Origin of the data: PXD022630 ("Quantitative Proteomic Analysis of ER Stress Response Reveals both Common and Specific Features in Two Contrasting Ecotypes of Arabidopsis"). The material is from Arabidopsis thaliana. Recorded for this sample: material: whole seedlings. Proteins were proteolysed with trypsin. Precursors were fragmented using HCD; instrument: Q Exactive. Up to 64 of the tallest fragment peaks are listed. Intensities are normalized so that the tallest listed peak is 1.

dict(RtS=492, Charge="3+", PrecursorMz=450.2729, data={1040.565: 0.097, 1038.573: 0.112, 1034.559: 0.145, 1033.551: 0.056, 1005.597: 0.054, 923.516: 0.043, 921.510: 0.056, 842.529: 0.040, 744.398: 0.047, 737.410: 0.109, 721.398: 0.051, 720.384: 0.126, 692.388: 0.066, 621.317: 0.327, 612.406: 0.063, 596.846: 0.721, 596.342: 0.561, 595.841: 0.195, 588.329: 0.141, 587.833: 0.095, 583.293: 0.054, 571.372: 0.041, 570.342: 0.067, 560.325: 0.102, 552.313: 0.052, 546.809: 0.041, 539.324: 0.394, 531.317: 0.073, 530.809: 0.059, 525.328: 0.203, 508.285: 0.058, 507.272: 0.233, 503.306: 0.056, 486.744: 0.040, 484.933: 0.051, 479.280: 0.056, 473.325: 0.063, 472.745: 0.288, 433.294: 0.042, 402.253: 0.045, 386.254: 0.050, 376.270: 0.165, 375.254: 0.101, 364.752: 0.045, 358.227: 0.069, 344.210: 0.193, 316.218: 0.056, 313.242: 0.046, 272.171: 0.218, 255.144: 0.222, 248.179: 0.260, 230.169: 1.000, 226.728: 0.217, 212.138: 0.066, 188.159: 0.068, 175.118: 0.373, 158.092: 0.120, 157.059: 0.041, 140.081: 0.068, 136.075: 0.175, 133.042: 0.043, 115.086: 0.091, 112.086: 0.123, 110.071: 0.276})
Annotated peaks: 112.086 (immonium R-NH3); 136.075 (immonium Y); 158.092 (y1-NH3); 175.118 (y1); 230.169 (intact tag); 255.144 (y2-NH3); 272.171 (y2); 316.218 (a1); 344.210 (b1); 364.752 (y4++); 479.280 (a2); 503.306 (y6++); 507.272 (b2); 530.809 (b5-NH3++); 531.317 (b5-NH3++ isotope); 539.324 (b5++); 571.372 (int(NVK(+229.16))); 612.406 (y3-NH3); 621.317 (b3); 692.388 (a4); 720.384 (b4); 721.398 (b4 isotope); 842.529 (y5); 1005.597 (y6)
Best match: (+229.16)-NYNVK(+229.16)PR
Reliability: 0.99
Elemental formula: C55[13C]8H103N15[15N]2O15
Theoretical neutral mass: 1347.8029 Da
Matched intensity: 45%
Neutral mass: 1347.797 Da
Order not fixed by the main ion series: none